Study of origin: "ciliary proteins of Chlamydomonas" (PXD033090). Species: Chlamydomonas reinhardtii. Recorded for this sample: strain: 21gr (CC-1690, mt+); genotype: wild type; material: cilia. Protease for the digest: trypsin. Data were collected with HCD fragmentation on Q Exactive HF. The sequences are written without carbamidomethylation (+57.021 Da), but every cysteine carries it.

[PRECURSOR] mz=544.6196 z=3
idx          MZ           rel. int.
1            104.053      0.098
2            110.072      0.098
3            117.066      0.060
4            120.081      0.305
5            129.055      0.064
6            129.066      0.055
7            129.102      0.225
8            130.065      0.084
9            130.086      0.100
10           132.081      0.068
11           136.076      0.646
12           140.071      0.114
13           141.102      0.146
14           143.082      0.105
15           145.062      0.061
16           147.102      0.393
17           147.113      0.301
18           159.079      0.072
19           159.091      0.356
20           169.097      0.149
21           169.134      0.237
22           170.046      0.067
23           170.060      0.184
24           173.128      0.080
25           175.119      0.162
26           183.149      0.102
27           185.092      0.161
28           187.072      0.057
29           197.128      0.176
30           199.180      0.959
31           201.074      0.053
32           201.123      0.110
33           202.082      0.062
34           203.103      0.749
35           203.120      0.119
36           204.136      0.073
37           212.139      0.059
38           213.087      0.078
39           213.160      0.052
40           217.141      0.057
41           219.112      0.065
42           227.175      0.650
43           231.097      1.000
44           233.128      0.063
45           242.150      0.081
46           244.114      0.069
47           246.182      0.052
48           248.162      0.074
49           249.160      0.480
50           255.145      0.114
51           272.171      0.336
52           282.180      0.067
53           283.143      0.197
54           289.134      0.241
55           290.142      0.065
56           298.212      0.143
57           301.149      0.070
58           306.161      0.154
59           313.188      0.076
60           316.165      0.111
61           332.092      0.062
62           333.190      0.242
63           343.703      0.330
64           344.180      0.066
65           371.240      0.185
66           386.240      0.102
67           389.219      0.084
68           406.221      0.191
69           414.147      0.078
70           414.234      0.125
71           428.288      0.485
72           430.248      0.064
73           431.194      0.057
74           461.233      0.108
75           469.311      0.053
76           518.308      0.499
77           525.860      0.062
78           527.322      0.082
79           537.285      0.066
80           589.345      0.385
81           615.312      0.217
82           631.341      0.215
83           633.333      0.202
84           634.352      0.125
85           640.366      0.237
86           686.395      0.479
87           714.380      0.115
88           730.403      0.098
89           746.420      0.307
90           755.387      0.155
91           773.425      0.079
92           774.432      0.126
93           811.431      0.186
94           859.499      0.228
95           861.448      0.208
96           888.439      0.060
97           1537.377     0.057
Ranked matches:
1) LLAAGSGSSDSPAFVPR - 99%
PTMs: none | Explained intensity: 28% | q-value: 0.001
Interpreted peaks: immonium F at 120.081 | y1 at 175.119 | a2 at 199.180 | internal GSG at 202.082 | b2 at 227.175 | y2-17 at 255.145 | y2 at 272.171 | b3 at 298.212 | internal LAAG at 313.188 | internal PAF at 316.165 | y6^2+ at 343.703 | y3 at 371.240 | y4 at 518.308 | y5 at 589.345 | y6 at 686.395 | y7 at 773.425